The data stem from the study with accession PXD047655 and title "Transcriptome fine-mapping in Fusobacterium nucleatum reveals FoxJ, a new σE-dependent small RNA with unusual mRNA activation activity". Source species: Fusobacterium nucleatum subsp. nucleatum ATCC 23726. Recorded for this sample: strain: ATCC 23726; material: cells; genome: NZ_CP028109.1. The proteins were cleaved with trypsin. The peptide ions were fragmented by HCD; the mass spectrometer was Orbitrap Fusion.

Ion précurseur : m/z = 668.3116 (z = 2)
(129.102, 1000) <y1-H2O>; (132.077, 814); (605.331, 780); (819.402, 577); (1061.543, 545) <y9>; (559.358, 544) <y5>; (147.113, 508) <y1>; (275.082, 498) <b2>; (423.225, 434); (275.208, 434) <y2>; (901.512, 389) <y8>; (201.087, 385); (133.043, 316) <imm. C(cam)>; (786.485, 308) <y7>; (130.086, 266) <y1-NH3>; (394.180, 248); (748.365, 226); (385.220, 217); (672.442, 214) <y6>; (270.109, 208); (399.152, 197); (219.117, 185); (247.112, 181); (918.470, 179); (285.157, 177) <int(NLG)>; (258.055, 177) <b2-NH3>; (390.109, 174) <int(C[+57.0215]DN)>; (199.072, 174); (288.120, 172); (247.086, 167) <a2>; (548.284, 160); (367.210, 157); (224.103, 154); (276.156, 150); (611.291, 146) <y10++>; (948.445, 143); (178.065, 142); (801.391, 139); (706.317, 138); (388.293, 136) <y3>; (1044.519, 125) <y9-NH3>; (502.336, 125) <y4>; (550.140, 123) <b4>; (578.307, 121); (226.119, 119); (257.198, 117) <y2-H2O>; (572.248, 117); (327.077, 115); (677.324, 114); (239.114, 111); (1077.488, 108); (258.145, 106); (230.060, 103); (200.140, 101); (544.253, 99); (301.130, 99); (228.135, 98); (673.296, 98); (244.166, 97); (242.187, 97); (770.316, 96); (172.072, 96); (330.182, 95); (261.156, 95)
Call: NC[+57.0215]C[+57.0215]DNLGNIKK
Probability: 0.99
Modified residues: carbamidomethylation on C2 and carbamidomethylation on C3
Share of listed intensity explained: 44%
Bond coverage: 10 of 10
Protein: Enhanced serine sensitivity protein SseB (HMPREF0397_0422, D5RB37)
Protein positions: 173-183
Taxon: Fusobacterium nucleatum
Likely also present: ESAEVAAEYHTK [z=2] - 288.12 is b3, 385.22 is y3, 548.28 is y4, 677.32 is y5, 748.37 is y6, 819.40 is y7, 918.47 is y8